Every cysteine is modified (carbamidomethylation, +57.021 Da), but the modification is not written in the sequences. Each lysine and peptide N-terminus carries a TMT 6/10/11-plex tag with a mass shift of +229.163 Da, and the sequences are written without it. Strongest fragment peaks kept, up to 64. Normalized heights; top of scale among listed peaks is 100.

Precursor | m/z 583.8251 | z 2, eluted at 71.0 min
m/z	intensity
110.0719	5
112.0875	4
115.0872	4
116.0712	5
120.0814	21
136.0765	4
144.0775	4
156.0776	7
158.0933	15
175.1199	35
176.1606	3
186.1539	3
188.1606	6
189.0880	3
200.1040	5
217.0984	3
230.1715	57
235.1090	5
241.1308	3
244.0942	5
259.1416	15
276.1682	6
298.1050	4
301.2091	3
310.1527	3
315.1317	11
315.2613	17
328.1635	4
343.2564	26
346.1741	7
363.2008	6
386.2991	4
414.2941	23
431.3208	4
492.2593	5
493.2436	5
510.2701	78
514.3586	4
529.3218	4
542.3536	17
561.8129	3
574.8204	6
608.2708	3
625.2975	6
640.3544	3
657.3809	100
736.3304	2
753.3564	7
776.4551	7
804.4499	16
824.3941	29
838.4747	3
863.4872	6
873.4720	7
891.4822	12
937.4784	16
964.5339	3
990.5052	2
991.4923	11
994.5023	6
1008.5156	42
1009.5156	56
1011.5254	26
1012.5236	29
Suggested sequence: LAQDFSTR
Posterior probability: 99%
Backbone bonds with an ion: 7 of 7
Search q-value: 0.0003
From protein: DNA gyrase subunit A (gyrA, B8FXX1)
Precursor neutral mass: 1165.636 Da
Residues the ladder does not order: none
Assignments:
112.0875	imm. R-NH3
120.0814	imm. F
158.0933	y1-NH3
175.1199	y1
189.0880	int. ST
200.1040	int. AQ
217.0984	int. FS-H2O
230.1715	tag ion
235.1090	int. FS
244.0942	int. QD
259.1416	y2-NH3
276.1682	y2
315.1317	int. AQD
315.2613	a1
343.2564	b1
346.1741	y3-NH3
363.2008	y3
386.2991	a2
414.2941	b2
492.2593	y4-H2O
493.2436	y4-NH3
510.2701	y4
514.3586	a3
542.3536	b3
574.8204	precursor-H2O^2
608.2708	y5-NH3
625.2975	y5
640.3544	b4-NH3
657.3809	b4
736.3304	y6-NH3
753.3564	y6
776.4551	a5
804.4499	b5
824.3941	y7
863.4872	a6
873.4720	b6-H2O
891.4822	b6

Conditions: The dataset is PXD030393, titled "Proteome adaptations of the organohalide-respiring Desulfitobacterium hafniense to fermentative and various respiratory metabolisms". Organism of origin: Desulfitobacterium hafniense DCB-2. Recorded for this sample: strain: DCB-2; material: cells; extract: OFF-Gel peptide fraction; fraction: 05. Proteolytic enzyme: trypsin. Measured on Orbitrap Fusion Lumos (HCD).